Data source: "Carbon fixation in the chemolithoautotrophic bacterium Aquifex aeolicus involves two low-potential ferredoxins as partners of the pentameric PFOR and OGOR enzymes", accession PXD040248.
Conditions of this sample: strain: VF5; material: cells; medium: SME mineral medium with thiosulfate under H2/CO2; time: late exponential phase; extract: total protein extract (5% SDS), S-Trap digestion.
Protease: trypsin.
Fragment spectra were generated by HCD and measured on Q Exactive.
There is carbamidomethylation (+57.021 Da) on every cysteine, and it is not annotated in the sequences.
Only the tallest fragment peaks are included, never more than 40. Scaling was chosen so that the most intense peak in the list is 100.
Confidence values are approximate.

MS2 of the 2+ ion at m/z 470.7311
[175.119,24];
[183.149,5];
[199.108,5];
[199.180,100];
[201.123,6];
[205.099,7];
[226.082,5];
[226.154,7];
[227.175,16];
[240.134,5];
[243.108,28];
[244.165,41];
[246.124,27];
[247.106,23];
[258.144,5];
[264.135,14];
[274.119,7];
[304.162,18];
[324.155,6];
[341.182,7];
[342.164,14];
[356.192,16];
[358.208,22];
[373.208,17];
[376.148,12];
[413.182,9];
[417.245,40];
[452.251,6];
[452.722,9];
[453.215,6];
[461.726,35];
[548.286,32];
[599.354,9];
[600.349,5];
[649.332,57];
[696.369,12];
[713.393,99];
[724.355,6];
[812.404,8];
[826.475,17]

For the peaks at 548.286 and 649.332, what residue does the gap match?
Taking the difference yields 101.046, in agreement with threonine (T), residue mass 101.048.

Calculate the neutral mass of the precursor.
Using (m/z − 1.00728) × 2, the mass is 939.448 Da.

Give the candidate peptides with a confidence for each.
QYTMIER
How sure: firm, 99%

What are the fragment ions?
649.332 y5 | 417.245 y3 | 461.726 parent-H2O^2 | 548.286 y4 | 175.119 y1 | 304.162 y2 | 264.135 a2 | 376.148 b3-NH3 | 812.404 y6 | 274.119 b2-H2O

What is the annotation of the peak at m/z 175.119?
The peak at m/z 175.119 is the ion y1, which here means the last residue (R), charge 1+.

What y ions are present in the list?
y1, y2, y3, y4, y5 and y6.